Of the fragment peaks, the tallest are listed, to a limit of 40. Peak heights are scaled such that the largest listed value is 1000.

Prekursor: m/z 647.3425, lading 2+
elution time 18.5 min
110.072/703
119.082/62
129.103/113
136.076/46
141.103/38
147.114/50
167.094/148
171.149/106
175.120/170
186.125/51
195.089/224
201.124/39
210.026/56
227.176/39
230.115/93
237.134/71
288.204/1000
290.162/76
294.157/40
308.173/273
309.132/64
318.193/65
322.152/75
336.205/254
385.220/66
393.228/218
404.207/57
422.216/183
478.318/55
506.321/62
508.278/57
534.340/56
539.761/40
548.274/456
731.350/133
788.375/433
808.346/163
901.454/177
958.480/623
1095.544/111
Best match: VVHGIGPAC[+57.0215]DLR (confidence 99%)
Modifications: carbamidomethylation on C9; Elemental formula: C55H92N18O16S; Calculated monoisotopic mass: 1292.6659 Da; Precursor error: +3.5 ppm; Cleavages seen: 7 of 11; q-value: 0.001; Protein: Triacylglycerol hydrolase DDHD2 (DDHD2, O94830); Species: Homo sapiens; Specificity: one end was not made by the enzyme
Ion assignments: 288.204 y2 | 110.072 imm(H) | 958.480 y9 | 548.274 y10++ | 788.375 y7 | 308.173 HGI internal | 336.205 b3 | 195.089 HG internal | 393.228 b4 | 901.454 y8 | 175.120 y1 | 167.094 HG-CO internal | 731.350 y6 | 1095.544 y10 | 171.149 a2 | 237.134 VH internal | 385.220 y3-H2O | 318.193 b3-H2O | 294.157 VHG internal | 539.761 y10-NH3++

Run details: The sample material stems from Homo sapiens. Recorded for this sample: strain: 293T; material: cell lysate; genotype: FLAG-DDHD2 overexpression; treatment: oleic acid; extract: anti-FLAG immunoprecipitation. Digestion protease: trypsin. The spectra come from Orbitrap Fusion Lumos, and fragmentation was by HCD.